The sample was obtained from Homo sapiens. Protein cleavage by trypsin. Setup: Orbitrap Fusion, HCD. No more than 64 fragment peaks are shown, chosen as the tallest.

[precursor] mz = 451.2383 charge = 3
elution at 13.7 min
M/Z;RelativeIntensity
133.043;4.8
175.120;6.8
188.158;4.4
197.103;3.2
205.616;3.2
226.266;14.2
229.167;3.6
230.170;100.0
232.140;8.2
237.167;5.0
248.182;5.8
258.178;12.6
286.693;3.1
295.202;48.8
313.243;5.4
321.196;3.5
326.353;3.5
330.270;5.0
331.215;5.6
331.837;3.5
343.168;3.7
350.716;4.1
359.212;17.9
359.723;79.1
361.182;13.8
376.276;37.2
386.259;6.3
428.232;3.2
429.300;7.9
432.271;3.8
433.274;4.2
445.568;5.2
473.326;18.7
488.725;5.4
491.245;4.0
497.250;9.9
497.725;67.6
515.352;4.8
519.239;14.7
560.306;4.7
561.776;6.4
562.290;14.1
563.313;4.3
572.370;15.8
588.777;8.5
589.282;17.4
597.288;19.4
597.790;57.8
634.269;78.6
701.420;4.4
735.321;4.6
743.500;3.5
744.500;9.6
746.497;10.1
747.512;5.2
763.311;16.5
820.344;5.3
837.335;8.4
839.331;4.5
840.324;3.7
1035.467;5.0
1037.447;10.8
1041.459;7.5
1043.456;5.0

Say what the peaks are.
376.276 is y1 +K(tmt); 295.202 is y3^2 +GR; 359.723 is y4^2 +E; 497.250 is y6^2 +C(cam)D; 331.837 is y6^3; 359.212 is b1 +(tmt)-E; 519.239 is b2 +C(cam); 634.269 is b3 +D; 763.311 is b4 +E; 820.344 is b5 +G; 488.725 is b6^2 +R; 515.352 is y2-NH3; 258.178 is y2-NH3^2; 572.370 is y3-NH3; 286.693 is y3-NH3^2; 701.420 is y4-NH3; 350.716 is y4-H2O^2; 331.215 is a1; 491.245 is a2; 735.321 is a4; 445.568 is precursor-NH3^3; 133.043 is imm. C(cam); 230.170 is intact tag

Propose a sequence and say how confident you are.
(tmt)-EC(cam)DEGRK(tmt)
Reliability: confident, 99%